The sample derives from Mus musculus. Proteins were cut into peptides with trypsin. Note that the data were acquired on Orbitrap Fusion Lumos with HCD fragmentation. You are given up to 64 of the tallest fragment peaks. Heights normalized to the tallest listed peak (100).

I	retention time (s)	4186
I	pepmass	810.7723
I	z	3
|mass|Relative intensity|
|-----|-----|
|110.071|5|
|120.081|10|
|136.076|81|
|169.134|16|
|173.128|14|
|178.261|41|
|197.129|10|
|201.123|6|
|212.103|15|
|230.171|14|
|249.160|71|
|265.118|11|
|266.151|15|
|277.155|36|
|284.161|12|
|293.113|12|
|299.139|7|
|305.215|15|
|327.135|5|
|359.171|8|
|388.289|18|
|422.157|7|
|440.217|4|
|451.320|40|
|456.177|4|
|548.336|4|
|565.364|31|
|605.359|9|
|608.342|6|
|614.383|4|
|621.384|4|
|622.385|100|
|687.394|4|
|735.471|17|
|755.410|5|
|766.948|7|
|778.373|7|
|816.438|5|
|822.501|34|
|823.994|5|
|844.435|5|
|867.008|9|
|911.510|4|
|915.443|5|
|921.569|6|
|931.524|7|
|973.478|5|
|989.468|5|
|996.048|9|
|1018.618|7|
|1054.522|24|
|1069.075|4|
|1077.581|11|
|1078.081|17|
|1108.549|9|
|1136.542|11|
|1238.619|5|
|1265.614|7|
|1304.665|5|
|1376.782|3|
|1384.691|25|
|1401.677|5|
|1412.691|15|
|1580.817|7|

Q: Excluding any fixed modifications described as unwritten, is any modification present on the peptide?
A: Yes, as follows: a TMTpro tag on K18.

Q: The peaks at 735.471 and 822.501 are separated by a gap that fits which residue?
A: The residue matching the gap of 87.030 is serine (S), residue mass 87.032.

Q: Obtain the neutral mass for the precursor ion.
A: M = (m/z − 1.00728) × 3 = 2429.295 Da.

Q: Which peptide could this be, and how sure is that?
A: LYYEESLRPNFPVSIGNK(+304.21)
Match confidence: almost certain

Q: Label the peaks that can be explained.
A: y1 = 451.320; y2 = 565.364; y3 = 622.385; y4 = 735.471; y5 = 822.501; y6 = 921.569; y7 = 1018.618; y10 = 1376.782; y11^2+ = 766.948; y13^2+ = 867.008; y14^2+ = 931.524; y15^2+ = 996.048; y16^2+ = 1077.581; b2 = 277.155; b3 = 440.217; b8 = 1054.522; b10 = 1265.614; b11 = 1412.691; y2-NH3 = 548.336; y3-NH3 = 605.359; y16-NH3^2+ = 1069.075; a2 = 249.160; a11 = 1384.691; int(PV-CO) = 169.134; int(SL-CO) = 173.128; int(PV) = 197.129; int(SL) = 201.123; int(PN) = 212.103; int(YE-CO) = 265.118; int(PVS-H2O) = 266.151; int(PVS) = 284.161; int(YE) = 293.113; int(YY-CO) = 299.139; int(YY) = 327.135; int(PNF) = 359.171; int(YEE) = 422.157; int(YYE) = 456.177; immonium F = 120.081; immonium Y = 136.076; tag ion = 305.215; y16^2+ isotope = 1078.081

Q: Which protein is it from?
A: Complement factor H (Cfh, P06909), residues 335 to 352; the same sequence is also encoded elsewhere (other genes: 1).